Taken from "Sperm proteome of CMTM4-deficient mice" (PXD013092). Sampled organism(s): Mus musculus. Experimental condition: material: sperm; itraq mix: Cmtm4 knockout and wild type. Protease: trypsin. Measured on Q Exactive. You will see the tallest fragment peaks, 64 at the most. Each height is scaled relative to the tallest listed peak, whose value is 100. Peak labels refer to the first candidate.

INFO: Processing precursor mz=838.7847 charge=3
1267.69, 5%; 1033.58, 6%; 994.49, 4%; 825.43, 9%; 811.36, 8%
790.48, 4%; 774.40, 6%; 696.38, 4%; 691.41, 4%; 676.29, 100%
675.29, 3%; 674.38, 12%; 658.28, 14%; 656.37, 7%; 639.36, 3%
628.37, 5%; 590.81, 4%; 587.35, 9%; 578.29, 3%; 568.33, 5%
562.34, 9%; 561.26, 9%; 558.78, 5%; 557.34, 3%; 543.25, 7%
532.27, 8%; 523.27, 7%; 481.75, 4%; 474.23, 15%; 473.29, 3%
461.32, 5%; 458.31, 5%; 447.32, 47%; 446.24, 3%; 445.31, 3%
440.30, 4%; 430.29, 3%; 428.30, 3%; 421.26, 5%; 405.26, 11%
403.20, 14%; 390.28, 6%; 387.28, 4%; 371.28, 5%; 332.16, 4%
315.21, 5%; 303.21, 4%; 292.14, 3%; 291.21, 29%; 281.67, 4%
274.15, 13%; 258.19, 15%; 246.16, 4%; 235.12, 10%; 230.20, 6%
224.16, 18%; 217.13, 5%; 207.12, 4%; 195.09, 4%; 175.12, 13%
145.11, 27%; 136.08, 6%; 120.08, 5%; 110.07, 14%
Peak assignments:
mz,ion
291.21,y1
145.11,whole tag
258.19,b1
110.07,imm. H
674.38,y5-NH3
825.43,b6
532.27,b8++
523.27,b8-H2O++
230.20,a1
1033.58,y8
390.28,y2
136.08,imm. Y
568.33,b3
120.08,imm. F
558.78,b9-H2O++
1267.69,y10
461.32,y3
421.26,b2
691.41,y5
481.75,b7++
790.48,y6
696.38,b5
639.36,b4
292.14,int(PHG)
Proposed peptide: [+144.1021]-IYFAGEHTALPHGWVETAVK[+144.1021]
Estimated probability: 0.99
Modifications: an iTRAQ 4-plex tag on the N-terminus and an iTRAQ 4-plex tag on K20; Elemental formula: C113[13C]6H176N28[15N]2O30; Mass error: +0.5 ppm; Intensity explained: 33%; Bond coverage: 15 of 19; Protein: L-amino-acid oxidase (Il4i1, O09046); Location: 474-493